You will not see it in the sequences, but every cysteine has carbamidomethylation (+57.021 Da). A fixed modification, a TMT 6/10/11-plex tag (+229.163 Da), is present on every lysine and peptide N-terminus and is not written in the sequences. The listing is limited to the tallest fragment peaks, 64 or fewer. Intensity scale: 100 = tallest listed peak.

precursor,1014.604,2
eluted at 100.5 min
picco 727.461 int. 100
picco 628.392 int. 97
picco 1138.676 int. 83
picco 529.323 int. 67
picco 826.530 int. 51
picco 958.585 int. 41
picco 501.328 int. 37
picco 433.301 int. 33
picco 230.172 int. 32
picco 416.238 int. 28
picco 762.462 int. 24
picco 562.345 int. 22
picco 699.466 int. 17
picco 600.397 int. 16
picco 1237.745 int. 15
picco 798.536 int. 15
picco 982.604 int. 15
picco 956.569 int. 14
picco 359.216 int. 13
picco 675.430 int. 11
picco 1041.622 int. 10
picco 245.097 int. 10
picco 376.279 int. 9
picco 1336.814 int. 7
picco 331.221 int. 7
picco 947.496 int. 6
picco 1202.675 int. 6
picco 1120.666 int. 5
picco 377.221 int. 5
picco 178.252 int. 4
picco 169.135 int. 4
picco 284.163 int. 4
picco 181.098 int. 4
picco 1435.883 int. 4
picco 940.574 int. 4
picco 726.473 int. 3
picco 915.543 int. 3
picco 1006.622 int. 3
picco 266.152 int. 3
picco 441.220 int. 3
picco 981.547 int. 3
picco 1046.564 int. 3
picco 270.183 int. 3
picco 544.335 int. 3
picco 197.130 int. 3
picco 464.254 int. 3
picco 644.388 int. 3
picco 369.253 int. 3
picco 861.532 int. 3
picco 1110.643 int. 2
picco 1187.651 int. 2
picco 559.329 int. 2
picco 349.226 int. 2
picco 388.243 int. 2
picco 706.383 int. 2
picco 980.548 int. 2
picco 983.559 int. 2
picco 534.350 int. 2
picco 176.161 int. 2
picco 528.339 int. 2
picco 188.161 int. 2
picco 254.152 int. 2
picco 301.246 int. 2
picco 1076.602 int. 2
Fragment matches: b5 = 727.461; b4 = 628.392; y9-CH4SO = 1138.676; b3 = 529.323; b6 = 826.530; y7 = 958.585; a3 = 501.328; y2 = 433.301; whole tag = 230.172; b2 = 416.238; y5 = 762.462; y3 = 562.345; a5 = 699.466; a4 = 600.397; y10-CH4SO = 1237.745; a6 = 798.536; prec-CH4SO++ = 982.604; b1 = 359.216; y4 = 675.430; y8-CH4SO = 1041.622; int PM[Oxidation] = 245.097; y1 = 376.279; y11-CH4SO = 1336.814; a1 = 331.221; y9 = 1202.675; int VP-CO = 169.135; int PVS = 284.163; y12-CH4SO = 1435.883; y7-H2O = 940.574; b8-CH4SO = 1006.622; int PVS-H2O = 266.152; int VPM[Oxidation]P = 441.220; int GIV = 270.183; y3-H2O = 544.335; int VP = 197.130; int GIVV = 369.253; y6 = 861.532; a2 = 388.243
Leading candidate: EGIVVVPM[Oxidation]PVSIEGK
Probability correct: 99%
Modified residues: oxidation on M8
Elemental formula: C86[13C]8H160N18[15N]2O26S
Source protein: DegV family protein (Dhaf_2746, B8FWG0)
Protein positions: 21-35
Observed mass: 2027.193 Da
Residues the ladder does not order: P7-M8

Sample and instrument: Biological source: Desulfitobacterium hafniense DCB-2. Proteolytic enzyme: trypsin. Measured on Orbitrap Fusion Lumos (HCD).